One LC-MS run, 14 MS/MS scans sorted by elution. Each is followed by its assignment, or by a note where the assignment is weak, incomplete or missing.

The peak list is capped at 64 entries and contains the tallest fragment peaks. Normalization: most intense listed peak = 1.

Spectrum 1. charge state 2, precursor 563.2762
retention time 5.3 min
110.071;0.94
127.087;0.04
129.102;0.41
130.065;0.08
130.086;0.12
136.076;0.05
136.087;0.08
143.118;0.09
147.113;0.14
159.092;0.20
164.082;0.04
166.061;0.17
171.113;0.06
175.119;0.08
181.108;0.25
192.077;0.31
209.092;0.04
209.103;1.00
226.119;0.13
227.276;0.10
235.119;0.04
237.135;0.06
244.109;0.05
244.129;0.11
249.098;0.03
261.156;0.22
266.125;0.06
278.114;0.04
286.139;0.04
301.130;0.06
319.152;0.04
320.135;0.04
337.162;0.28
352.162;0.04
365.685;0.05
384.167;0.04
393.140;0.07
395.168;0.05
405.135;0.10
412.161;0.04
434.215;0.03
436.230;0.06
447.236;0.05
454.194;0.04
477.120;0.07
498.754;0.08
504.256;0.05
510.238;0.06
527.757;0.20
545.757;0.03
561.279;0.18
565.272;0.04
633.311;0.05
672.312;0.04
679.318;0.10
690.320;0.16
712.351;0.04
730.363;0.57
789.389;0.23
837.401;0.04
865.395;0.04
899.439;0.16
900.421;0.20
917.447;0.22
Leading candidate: AHQVEGGWNK
Assignment confidence: near certain, 99%
Other contenders: nothing close
Mass error: +1.4 ppm
Cleavages seen: 9 of 9
Measured neutral mass: 1124.538 Da
Peptide ends: one end was not made by the enzyme
Peak labels:
| m/z | ion |
|---|---|
| 147.113 | y1 |
| 261.156 | y2 |
| 447.236 | y3 |
| 504.256 | y4 |
| 561.279 | y5 |
| 690.320 | y6 |
| 789.389 | y7 |
| 917.447 | y8 |
| 527.757 | y9 2+ |
| 209.103 | b2 |
| 337.162 | b3 |
| 436.230 | b4 |
| 565.272 | b5 |
| 679.318 | b7 |
| 865.395 | b8 |
| 129.102 | y1-H2O |
| 130.086 | y1-NH3 |
| 244.129 | y2-NH3 |
| 672.312 | y6-H2O |
| 899.439 | y8-H2O |
| 900.421 | y8-NH3 |
| 319.152 | b3-H2O |
| 320.135 | b3-NH3 |
| 181.108 | a2 |
| 837.401 | a8 |
| 244.109 | internal GW |
| 266.125 | internal HQ |
| 286.139 | internal VEG |
| 301.130 | internal WN |
| 110.071 | H immonium |
| 159.092 | W immonium |

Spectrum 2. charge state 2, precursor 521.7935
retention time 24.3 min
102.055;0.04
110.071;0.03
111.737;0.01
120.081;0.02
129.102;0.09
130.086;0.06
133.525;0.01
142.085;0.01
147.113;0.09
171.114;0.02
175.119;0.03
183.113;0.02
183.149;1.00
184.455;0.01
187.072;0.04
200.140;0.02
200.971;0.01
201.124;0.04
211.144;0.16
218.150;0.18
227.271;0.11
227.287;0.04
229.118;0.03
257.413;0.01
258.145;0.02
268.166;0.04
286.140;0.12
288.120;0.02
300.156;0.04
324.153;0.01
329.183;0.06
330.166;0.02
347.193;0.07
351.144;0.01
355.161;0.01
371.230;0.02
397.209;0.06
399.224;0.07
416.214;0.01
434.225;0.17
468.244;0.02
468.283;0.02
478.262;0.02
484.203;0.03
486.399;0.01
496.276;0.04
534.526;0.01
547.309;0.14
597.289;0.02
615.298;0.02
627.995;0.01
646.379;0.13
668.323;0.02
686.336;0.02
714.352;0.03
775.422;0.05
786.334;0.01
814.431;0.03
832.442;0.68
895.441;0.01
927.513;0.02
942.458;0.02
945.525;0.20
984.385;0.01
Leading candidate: PIGEVLSEAK
Assignment confidence: near certain, 99%
Other contenders: nothing close
Mass error: +1.7 ppm
Cleavages seen: 9 of 9
Measured neutral mass: 1041.572 Da
Peak labels:
| m/z | ion |
|---|---|
| 147.113 | y1 |
| 218.150 | y2 |
| 347.193 | y3 |
| 434.225 | y4 |
| 547.309 | y5 |
| 646.379 | y6 |
| 775.422 | y7 |
| 832.442 | y8 |
| 945.525 | y9 |
| 211.144 | b2 |
| 268.166 | b3 |
| 397.209 | b4 |
| 496.276 | b5 |
| 129.102 | y1-H2O |
| 130.086 | y1-NH3 |
| 200.140 | y2-H2O |
| 201.124 | y2-NH3 |
| 329.183 | y3-H2O |
| 330.166 | y3-NH3 |
| 416.214 | y4-H2O |
| 814.431 | y8-H2O |
| 927.513 | y9-H2O |
| 478.262 | b5-H2O |
| 183.149 | a2 |
| 468.283 | a5 |
| 171.114 | internal IG |
| 187.072 | internal GE |
| 229.118 | internal EV |
| 286.140 | internal GEV |
| 288.120 | internal SEA |
| 300.156 | internal IGE |
| 399.224 | internal IGEV |
| 102.055 | E immonium |

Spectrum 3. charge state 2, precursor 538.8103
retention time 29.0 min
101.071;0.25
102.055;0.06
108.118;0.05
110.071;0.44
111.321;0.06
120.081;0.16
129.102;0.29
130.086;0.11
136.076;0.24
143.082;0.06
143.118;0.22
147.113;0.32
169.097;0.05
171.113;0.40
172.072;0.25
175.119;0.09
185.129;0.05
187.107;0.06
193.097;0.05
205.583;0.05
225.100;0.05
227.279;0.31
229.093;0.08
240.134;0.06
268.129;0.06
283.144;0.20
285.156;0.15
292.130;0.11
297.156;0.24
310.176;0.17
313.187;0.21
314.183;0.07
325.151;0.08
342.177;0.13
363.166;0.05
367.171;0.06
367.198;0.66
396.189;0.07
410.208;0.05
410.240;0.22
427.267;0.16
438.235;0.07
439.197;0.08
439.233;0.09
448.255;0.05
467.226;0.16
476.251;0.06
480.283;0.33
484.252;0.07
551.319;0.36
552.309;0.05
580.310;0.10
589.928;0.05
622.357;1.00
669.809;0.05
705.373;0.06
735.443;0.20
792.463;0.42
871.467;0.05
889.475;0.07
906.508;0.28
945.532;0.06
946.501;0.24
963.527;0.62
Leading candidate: IGNGIAIPHGK
Assignment confidence: very likely, 90%
Other contenders: nothing close
Mass error: -7.2 ppm
Cleavages seen: 7 of 10
Measured neutral mass: 1075.606 Da
Peptide ends: one end was not made by the enzyme
Peak labels:
| m/z | ion |
|---|---|
| 147.113 | y1 |
| 551.319 | y5 |
| 622.357 | y6 |
| 735.443 | y7 |
| 792.463 | y8 |
| 906.508 | y9 |
| 963.527 | y10 |
| 171.113 | b2 |
| 285.156 | b3 |
| 342.177 | b4 |
| 129.102 | y1-H2O |
| 130.086 | y1-NH3 |
| 187.107 | y2-NH3 |
| 889.475 | y9-NH3 |
| 946.501 | y10-NH3 |
| 268.129 | b3-NH3 |
| 325.151 | b4-NH3 |
| 438.235 | b5-NH3 |
| 143.118 | a2 |
| 172.072 | internal GN |
| 229.093 | internal GNG |
| 110.071 | H immonium |

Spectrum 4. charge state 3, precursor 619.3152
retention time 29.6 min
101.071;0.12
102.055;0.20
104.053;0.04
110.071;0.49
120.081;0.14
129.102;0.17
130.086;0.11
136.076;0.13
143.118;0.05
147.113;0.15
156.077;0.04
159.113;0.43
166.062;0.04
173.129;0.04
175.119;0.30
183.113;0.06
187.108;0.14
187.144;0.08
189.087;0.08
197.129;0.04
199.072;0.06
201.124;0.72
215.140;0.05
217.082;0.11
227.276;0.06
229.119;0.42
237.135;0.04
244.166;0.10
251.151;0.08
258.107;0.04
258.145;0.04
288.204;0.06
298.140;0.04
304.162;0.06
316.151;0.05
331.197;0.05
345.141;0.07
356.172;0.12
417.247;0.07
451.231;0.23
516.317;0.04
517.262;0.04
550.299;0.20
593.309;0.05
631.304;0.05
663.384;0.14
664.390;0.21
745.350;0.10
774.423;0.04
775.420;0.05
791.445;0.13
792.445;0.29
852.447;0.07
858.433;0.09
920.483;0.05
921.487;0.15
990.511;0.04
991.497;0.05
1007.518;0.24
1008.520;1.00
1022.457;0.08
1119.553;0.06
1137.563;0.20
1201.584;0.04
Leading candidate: SVAFHLNTQLNNGESPK
Assignment confidence: near certain, 99%
Other contenders: nothing close
Mass error: +0.7 ppm
Cleavages seen: 10 of 16
Measured neutral mass: 1854.924 Da
Peptide ends: one end was not made by the enzyme
Peak labels:
| m/z | ion |
|---|---|
| 147.113 | y1 |
| 244.166 | y2 |
| 331.197 | y3 |
| 517.262 | y5 |
| 631.304 | y6 |
| 745.350 | y7 |
| 858.433 | y8 |
| 1201.584 | y11 |
| 187.108 | b2 |
| 258.145 | b3 |
| 129.102 | y1-H2O |
| 130.086 | y1-NH3 |
| 159.113 | a2 |
| 356.172 | internal AFH |
| 101.071 | Q immonium |
| 102.055 | E immonium |
| 110.071 | H immonium |
| 120.081 | F immonium |

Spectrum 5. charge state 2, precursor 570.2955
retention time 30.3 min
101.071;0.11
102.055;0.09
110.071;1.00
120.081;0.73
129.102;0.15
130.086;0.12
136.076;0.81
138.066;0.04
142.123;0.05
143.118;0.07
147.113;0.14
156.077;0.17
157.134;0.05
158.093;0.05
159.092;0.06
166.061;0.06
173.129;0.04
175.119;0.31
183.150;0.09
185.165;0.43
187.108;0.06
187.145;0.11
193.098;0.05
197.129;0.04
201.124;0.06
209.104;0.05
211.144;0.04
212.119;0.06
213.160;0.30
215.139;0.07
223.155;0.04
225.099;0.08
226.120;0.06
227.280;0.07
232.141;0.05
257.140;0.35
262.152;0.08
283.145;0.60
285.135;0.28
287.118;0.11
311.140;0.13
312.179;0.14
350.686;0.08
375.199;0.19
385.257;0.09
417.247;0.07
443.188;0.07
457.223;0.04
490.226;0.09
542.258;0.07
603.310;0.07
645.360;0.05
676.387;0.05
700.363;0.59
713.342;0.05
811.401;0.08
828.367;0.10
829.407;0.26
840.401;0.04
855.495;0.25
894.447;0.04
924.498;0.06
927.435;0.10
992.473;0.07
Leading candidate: VLVDGAQAVMH
Assignment confidence: likely, 75%
Other contenders: nothing close
Measured neutral mass: 1138.576 Da
Peak labels:
| m/z | ion |
|---|---|
| 156.077 | y1 |
| 287.118 | y2 |
| 457.223 | y4 |
| 713.342 | y7 |
| 828.367 | y8 |
| 927.435 | y9 |
| 213.160 | b2 |
| 138.066 | y1-H2O |
| 185.165 | a2 |
| 101.071 | Q immonium |
| 110.071 | H immonium |

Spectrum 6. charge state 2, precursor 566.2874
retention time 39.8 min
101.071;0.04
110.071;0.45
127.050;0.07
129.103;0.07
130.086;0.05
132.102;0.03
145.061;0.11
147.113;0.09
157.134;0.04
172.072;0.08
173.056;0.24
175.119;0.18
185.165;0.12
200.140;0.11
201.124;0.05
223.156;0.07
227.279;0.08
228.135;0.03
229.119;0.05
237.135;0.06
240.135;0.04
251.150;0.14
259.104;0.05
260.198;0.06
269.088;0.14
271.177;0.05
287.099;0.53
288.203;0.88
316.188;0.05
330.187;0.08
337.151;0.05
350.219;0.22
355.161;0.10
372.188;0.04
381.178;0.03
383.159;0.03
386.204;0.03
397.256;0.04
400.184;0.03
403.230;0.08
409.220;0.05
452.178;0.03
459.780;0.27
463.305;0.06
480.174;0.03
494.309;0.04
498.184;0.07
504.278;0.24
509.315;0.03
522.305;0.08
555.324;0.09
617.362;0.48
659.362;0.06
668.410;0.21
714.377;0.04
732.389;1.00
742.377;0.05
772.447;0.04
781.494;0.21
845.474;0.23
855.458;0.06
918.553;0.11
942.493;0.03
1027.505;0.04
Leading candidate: N[Deamidated]GNIDLTDLR
Assignment confidence: very likely, 95%
Other contenders: nothing close
Mass error: +3.1 ppm
Cleavages seen: 8 of 9
Measured neutral mass: 1130.560 Da
Peak labels:
| m/z | ion |
|---|---|
| 175.119 | y1 |
| 288.203 | y2 |
| 403.230 | y3 |
| 504.278 | y4 |
| 617.362 | y5 |
| 732.389 | y6 |
| 845.474 | y7 |
| 173.056 | b2 |
| 287.099 | b3 |
| 400.184 | b4 |
| 271.177 | y2-NH3 |
| 386.204 | y3-NH3 |
| 714.377 | y6-H2O |
| 942.493 | y8-NH3 |
| 269.088 | b3-H2O |
| 383.159 | b4-NH3 |
| 498.184 | b5-NH3 |
| 145.061 | a2 |
| 259.104 | a3 |
| 372.188 | a4 |
| 172.072 | internal GN |
| 200.140 | internal NI-CO |
| 201.124 | internal ID-CO |
| 228.135 | internal NI |
| 229.119 | internal ID |

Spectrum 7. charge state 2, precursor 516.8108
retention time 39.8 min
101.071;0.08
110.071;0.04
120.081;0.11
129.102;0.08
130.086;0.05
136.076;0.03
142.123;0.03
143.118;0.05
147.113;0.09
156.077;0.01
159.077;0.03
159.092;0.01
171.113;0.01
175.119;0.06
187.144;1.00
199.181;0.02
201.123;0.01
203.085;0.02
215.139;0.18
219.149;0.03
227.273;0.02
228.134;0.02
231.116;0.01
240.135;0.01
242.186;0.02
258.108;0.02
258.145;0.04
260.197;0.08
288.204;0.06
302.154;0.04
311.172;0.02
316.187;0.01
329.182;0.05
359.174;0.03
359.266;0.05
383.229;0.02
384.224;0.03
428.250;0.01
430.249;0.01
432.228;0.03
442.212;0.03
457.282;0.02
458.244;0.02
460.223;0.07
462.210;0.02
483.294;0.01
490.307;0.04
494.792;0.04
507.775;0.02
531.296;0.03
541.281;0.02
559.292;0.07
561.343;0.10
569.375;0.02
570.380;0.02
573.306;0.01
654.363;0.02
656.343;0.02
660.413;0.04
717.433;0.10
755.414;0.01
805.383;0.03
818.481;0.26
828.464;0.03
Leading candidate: TLTGVAMVLK
Assignment confidence: near certain, 99%
Other contenders: nothing close
Mass error: +2.1 ppm
Cleavages seen: 8 of 9
Measured neutral mass: 1031.607 Da
Peptide ends: one end was not made by the enzyme
Peak labels:
| m/z | ion |
|---|---|
| 147.113 | y1 |
| 260.197 | y2 |
| 359.266 | y3 |
| 490.307 | y4 |
| 561.343 | y5 |
| 660.413 | y6 |
| 717.433 | y7 |
| 818.481 | y8 |
| 215.139 | b2 |
| 316.187 | b3 |
| 129.102 | y1-H2O |
| 130.086 | y1-NH3 |
| 242.186 | y2-H2O |
| 457.282 | y9-H2O 2+ |
| 656.343 | b7-H2O |
| 755.414 | b8-H2O |
| 187.144 | a2 |
| 143.118 | internal VA-CO |
| 159.077 | internal TG |
| 171.113 | internal VA |
| 203.085 | internal AM |
| 228.134 | internal GVA |
| 231.116 | internal MV |
| 240.135 | internal TGV-H2O |
| 258.145 | internal TGV |
| 302.154 | internal VAM |
| 329.182 | internal TGVA |
| 359.174 | internal GVAM |

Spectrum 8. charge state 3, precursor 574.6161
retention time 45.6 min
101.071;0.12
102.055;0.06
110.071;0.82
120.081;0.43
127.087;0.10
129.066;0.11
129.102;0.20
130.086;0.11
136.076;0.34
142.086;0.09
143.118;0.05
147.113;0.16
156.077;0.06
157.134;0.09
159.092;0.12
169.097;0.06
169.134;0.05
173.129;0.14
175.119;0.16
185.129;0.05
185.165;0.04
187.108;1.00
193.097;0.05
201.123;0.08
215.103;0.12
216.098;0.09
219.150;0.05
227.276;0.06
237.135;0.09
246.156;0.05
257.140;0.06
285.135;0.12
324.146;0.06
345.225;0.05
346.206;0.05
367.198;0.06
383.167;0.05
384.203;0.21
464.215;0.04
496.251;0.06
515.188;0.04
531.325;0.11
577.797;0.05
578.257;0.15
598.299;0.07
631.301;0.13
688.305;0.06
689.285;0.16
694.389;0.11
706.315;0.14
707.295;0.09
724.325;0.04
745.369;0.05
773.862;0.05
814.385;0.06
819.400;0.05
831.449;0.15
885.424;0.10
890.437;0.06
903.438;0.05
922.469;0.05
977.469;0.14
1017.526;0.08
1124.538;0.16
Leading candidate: DVFVHFSAIQND[Dehydrated]GYK
Assignment confidence: very likely, 90%
Other contenders: nothing close
Mass error: +3.2 ppm
Cleavages seen: 11 of 14
Measured neutral mass: 1720.826 Da
Peak labels:
| m/z | ion |
|---|---|
| 147.113 | y1 |
| 367.198 | y3 |
| 464.215 | y4 |
| 578.257 | y5 |
| 706.315 | y6 |
| 819.400 | y7 |
| 890.437 | y8 |
| 977.469 | y9 |
| 1124.538 | y10 |
| 631.301 | y11 2+ |
| 215.103 | b2 |
| 598.299 | b5 |
| 745.369 | b6 |
| 903.438 | b8 |
| 129.102 | y1-H2O |
| 130.086 | y1-NH3 |
| 688.305 | y6-H2O |
| 689.285 | y6-NH3 |
| 814.385 | b7-H2O |
| 885.424 | b8-H2O |
| 187.108 | a2 |
| 157.134 | internal AI-CO |
| 185.129 | internal AI |
| 237.135 | internal VH |
| 257.140 | internal HF-CO |
| 285.135 | internal HF |
| 384.203 | internal FVH |
| 101.071 | Q immonium |
| 110.071 | H immonium |
| 120.081 | F immonium |
| 136.076 | Y immonium |

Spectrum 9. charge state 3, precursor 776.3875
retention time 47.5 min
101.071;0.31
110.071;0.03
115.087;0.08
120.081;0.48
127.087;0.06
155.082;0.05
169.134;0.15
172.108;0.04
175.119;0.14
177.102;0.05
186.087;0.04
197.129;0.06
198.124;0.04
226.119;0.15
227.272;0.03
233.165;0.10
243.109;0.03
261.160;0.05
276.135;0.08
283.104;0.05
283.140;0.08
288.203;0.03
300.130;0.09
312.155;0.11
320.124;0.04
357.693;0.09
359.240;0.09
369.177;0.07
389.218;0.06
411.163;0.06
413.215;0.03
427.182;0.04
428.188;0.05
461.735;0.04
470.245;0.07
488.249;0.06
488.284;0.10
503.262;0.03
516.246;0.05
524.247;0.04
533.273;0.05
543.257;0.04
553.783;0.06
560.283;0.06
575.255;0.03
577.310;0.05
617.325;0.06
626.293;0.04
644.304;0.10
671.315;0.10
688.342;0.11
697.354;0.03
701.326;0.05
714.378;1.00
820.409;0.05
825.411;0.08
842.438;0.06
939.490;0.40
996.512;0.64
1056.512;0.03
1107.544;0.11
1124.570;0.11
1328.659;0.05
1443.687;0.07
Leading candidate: LFQNGQPVDGFQGPQPEEAIR
Assignment confidence: near certain, 99%
Other contenders: nothing close
Mass error: +2.8 ppm
Cleavages seen: 18 of 20
Measured neutral mass: 2326.141 Da
Peptide ends: one end was not made by the enzyme
Peak labels:
| m/z | ion |
|---|---|
| 175.119 | y1 |
| 288.203 | y2 |
| 359.240 | y3 |
| 488.284 | y4 |
| 617.325 | y5 |
| 714.378 | y6 |
| 357.693 | y6 2+ |
| 842.438 | y7 |
| 939.490 | y8 |
| 470.245 | y8 2+ |
| 996.512 | y9 |
| 1124.570 | y10 |
| 1328.659 | y12 |
| 1443.687 | y13 |
| 820.409 | y15 2+ |
| 261.160 | b2 |
| 389.218 | b3 |
| 503.262 | b4 |
| 560.283 | b5 |
| 688.342 | b6 |
| 1056.512 | b10 |
| 697.354 | y6-NH3 |
| 825.411 | y7-NH3 |
| 461.735 | y8-NH3 2+ |
| 553.783 | y10-H2O 2+ |
| 543.257 | b5-NH3 |
| 671.315 | b6-NH3 |
| 233.165 | a2 |
| 127.087 | internal GP-CO |
| 155.082 | internal GP |
| 169.134 | internal PV-CO |
| 186.087 | internal GQ |
| 197.129 | internal PV |
| 198.124 | internal QP-CO |
| 226.119 | internal QP |
| 243.109 | internal QN |
| 276.135 | internal FQ |
| 283.140 | internal GQP |
| 300.130 | internal QNG |
| 312.155 | internal PVD |
| 320.124 | internal DGF |
| 369.177 | internal PVDG |
| 427.182 | internal PEEA |
| 428.188 | internal QNGQ |
| 516.246 | internal PVDGF |
| 644.304 | internal PVDGFQ |
| 101.071 | Q immonium |
| 120.081 | F immonium |

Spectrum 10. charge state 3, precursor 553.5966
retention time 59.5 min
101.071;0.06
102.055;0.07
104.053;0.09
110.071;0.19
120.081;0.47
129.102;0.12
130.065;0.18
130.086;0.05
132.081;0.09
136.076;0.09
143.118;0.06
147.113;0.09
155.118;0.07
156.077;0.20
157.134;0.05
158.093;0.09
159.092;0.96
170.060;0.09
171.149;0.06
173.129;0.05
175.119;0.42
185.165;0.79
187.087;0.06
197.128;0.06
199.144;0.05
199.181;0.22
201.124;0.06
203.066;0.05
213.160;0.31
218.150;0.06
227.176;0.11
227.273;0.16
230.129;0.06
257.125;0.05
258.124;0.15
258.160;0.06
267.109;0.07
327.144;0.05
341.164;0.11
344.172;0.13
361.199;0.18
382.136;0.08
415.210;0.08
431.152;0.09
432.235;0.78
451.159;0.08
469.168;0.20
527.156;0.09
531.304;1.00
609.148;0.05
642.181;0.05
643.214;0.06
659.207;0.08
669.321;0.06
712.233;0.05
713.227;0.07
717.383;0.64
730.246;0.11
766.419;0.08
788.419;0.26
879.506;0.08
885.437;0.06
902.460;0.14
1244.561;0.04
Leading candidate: IVSDGN[Ammonia-loss]GMNAWVAWR
Assignment confidence: likely, 65%
Other contenders: nothing close
Measured neutral mass: 1657.768 Da
Peak labels:
| m/z | ion |
|---|---|
| 175.119 | y1 |
| 361.199 | y2 |
| 432.235 | y3 |
| 531.304 | y4 |
| 717.383 | y5 |
| 788.419 | y6 |
| 902.460 | y7 |
| 1244.561 | y11 |
| 213.160 | b2 |
| 158.093 | y1-NH3 |
| 344.172 | y2-NH3 |
| 415.210 | y3-NH3 |
| 885.437 | y7-NH3 |
| 185.165 | a2 |
| 203.066 | internal SD |
| 230.129 | internal AW-CO |
| 258.124 | internal AW |
| 104.053 | M immonium |
| 159.092 | W immonium |

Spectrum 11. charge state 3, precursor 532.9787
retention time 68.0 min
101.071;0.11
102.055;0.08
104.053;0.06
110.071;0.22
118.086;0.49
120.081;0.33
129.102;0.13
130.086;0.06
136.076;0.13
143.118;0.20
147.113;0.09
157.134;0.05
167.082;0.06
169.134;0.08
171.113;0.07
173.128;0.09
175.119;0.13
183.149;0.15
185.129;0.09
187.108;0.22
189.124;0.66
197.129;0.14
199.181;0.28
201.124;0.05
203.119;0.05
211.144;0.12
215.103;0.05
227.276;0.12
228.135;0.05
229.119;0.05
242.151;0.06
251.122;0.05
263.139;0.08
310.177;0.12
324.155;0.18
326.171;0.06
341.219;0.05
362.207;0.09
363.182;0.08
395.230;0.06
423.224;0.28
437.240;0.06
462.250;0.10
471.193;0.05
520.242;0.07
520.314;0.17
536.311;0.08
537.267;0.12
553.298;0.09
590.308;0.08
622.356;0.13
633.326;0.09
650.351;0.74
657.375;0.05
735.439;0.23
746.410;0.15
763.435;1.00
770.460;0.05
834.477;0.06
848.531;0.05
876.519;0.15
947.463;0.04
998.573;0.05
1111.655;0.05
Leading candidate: LIQMLDLLHPIYK
Assignment confidence: very likely, 90%
Other contenders: nothing close
Mass error: +2.1 ppm
Cleavages seen: 7 of 12
Measured neutral mass: 1595.914 Da
Peptide ends: one end was not made by the enzyme
Peak labels:
| m/z | ion |
|---|---|
| 147.113 | y1 |
| 310.177 | y2 |
| 520.314 | y4 |
| 657.375 | y5 |
| 770.460 | y6 |
| 998.573 | y8 |
| 1111.655 | y9 |
| 129.102 | y1-H2O |
| 130.086 | y1-NH3 |
| 199.181 | a2 |
| 101.071 | Q immonium |
| 104.053 | M immonium |
| 110.071 | H immonium |
| 136.076 | Y immonium |

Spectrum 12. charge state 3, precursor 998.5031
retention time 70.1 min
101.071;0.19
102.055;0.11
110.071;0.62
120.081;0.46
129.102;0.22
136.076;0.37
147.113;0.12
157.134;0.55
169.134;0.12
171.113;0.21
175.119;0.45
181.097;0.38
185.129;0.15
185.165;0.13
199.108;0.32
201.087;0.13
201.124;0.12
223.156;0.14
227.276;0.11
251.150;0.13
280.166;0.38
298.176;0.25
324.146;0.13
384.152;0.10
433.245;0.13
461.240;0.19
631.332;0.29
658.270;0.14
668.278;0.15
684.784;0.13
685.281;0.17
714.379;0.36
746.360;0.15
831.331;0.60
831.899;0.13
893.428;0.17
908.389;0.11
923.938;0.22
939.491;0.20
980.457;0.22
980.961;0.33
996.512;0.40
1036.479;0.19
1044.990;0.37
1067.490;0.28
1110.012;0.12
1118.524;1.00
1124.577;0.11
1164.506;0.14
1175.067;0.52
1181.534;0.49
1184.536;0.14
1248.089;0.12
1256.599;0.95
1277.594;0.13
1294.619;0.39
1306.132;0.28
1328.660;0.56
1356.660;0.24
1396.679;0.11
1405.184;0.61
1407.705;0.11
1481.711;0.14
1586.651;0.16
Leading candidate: AIPTVYLFQNGQPVDGFQGPQPEEAIR and a sodium ion in place of a proton (+21.982 Da), position not fixed by the fragments
Assignment confidence: very likely, 90%
Other contenders: nothing close
Measured neutral mass: 2992.487 Da
Peak labels:
| m/z | ion |
|---|---|
| 175.119 | y1 |
| 714.379 | y6 |
| 939.491 | y8 |
| 996.512 | y9 |
| 1124.577 | y10 |
| 1328.660 | y12 |
| 923.938 | y17 2+ |
| 980.961 | y18 2+ |
| 1044.990 | y19 2+ |
| 1118.524 | y20 2+ |
| 1175.067 | y21 2+ |
| 1256.599 | y22 2+ |
| 1306.132 | y23 2+ |
| 1356.660 | y24 2+ |
| 1405.184 | y25 2+ |
| 185.129 | b2 |
| 461.240 | y8-H2O 2+ |
| 1036.479 | y19-NH3 2+ |
| 1110.012 | y20-NH3 2+ |
| 1248.089 | y22-NH3 2+ |
| 1396.679 | y25-NH3 2+ |
| 157.134 | a2 |
| 171.113 | internal PT-CO |
| 181.097 | internal PT-H2O |
| 199.108 | internal PT |
| 201.087 | internal EA |
| 201.124 | internal TV |
| 280.166 | internal PTV-H2O |
| 298.176 | internal PTV |
| 101.071 | Q immonium |
| 102.055 | E immonium |
| 120.081 | F immonium |
| 136.076 | Y immonium |

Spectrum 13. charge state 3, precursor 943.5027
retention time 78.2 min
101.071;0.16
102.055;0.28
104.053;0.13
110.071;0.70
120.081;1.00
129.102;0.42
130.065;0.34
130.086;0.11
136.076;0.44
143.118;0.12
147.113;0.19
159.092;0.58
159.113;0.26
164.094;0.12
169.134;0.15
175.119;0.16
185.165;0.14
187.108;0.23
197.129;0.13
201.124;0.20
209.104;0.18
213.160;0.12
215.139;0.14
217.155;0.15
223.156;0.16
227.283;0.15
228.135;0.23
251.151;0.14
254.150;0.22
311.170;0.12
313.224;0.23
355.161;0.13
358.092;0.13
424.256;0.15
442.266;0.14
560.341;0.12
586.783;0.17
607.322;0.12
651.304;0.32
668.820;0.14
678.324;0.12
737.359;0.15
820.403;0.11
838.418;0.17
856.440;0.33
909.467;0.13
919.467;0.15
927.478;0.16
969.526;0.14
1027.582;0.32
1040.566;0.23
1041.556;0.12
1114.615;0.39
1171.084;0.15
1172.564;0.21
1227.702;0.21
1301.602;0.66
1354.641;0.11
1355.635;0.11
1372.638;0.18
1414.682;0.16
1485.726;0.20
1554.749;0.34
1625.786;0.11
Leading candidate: DVTAHAAATVSSWGFVISPEQILQTAK via the M+1 peak
Assignment confidence: very likely, 90%
Other contenders: nothing close
Cleavages seen: 7 of 26
Measured neutral mass: 2827.486 Da (M+1 peak)
Peak labels:
| m/z | ion |
|---|---|
| 147.113 | y1 |
| 560.341 | y5 |
| 1027.582 | y9 |
| 1114.615 | y10 |
| 1227.702 | y11 |
| 737.359 | b8 |
| 1354.641 | b14 |
| 129.102 | y1-H2O |
| 130.086 | y1-NH3 |
| 201.124 | y2-NH3 |
| 820.403 | b9-H2O |
| 919.467 | b10-H2O |
| 668.820 | b14-H2O 2+ |
| 187.108 | a2 |
| 355.161 | internal PEQ |
| 101.071 | Q immonium |
| 102.055 | E immonium |
| 110.071 | H immonium |
| 120.081 | F immonium |
| 159.092 | W immonium |
| 1355.635 | b14 13C |

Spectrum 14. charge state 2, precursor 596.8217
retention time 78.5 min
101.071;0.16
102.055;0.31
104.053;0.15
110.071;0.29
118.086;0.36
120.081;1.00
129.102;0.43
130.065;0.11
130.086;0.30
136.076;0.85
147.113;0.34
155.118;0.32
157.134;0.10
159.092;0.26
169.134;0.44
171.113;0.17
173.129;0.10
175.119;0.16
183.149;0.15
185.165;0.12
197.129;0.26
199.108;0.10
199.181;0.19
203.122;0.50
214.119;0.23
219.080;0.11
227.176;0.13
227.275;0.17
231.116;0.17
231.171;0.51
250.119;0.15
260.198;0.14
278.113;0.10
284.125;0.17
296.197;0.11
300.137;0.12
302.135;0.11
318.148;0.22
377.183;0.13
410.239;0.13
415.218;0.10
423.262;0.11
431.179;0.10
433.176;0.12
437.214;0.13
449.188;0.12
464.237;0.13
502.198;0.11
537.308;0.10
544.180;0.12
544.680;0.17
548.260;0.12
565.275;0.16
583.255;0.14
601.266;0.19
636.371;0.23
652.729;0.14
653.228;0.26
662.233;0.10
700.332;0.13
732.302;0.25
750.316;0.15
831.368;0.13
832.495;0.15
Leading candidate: VMSMVDSVLLV
Assignment confidence: near certain, 99%
Other contenders: nothing close
Mass error: +3.8 ppm
Cleavages seen: 7 of 10
Measured neutral mass: 1191.629 Da
Peptide ends: one end was not made by the enzyme
Peak labels:
| m/z | ion |
|---|---|
| 118.086 | y1 |
| 231.171 | y2 |
| 231.116 | b2 |
| 318.148 | b3 |
| 449.188 | b4 |
| 548.260 | b5 |
| 750.316 | b7 |
| 300.137 | b3-H2O |
| 431.179 | b4-H2O |
| 732.302 | b7-H2O |
| 831.368 | b8-H2O |
| 203.122 | a2 |
| 284.125 | internal VDS-H2O |
| 302.135 | internal VDS |
| 415.218 | internal DSVL |
| 433.176 | internal SMVD |
| 104.053 | M immonium |

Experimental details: The proteins underwent trypsin digestion. Fragmentation: HCD.